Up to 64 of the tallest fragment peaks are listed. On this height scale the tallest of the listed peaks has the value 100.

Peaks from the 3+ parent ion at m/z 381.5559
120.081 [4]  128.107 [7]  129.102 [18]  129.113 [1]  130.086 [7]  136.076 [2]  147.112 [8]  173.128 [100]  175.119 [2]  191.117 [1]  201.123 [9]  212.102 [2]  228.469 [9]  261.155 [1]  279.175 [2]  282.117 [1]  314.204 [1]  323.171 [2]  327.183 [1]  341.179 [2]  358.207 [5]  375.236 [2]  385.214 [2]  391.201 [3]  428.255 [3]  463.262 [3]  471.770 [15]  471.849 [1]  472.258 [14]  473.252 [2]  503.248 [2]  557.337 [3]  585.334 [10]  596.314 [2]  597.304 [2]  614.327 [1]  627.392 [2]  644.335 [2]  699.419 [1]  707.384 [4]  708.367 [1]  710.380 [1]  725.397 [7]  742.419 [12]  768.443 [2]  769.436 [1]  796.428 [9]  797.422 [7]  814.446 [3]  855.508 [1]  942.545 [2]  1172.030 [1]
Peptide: SISLDRLPNK - 99%
Monoisotopic mass: 1141.6455 Da | Error: +0.3 ppm | Protein match: Protein MCM10 homolog (MCM10, Q7L590) | Position in protein: 822-831 | Observed mass: 1141.646 Da | Order not fixed by the main ion series: S1-I2, R6-L7
Marked peaks: y1-H2O 129.10 | Imm-R 129.11 | y1-NH3 130.09 | y1 147.11 | a2 173.13 | b2 201.12 | internal-PN 212.10 | y2 261.16 | y5^2+ 314.20 | y3-NH3 341.18 | y3 358.21 | y7^2+ 428.26 | y8-NH3^2+ 463.26 | y8^2+ 471.77 | y5 627.39 | y6-NH3 725.40 | y6 742.42 | y7 855.51 | y8 942.55

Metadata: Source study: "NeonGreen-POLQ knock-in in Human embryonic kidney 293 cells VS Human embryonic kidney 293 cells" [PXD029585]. The sample originates from Homo sapiens. Pull-down of endogenously NeonGreen-tagged DNA polymerase theta (Polθ) from nuclear extracts of HEK-293T knock-in cells to identify its binding partners, compared with the same beads incubated in extracts of untagged parental HEK cells. The study addresses how Polθ repairs DNA double-strand breaks in mitosis and interacts with homologous recombination proteins; three independent experiments were analysed. The sample: strain: HEK-293T; material: nuclear extract; extract: mNeonGreen-Trap immunoprecipitation. Proteins were subjected to digestion with trypsin. Instrument used: Orbitrap Exploris 480. Fragmentation used: HCD.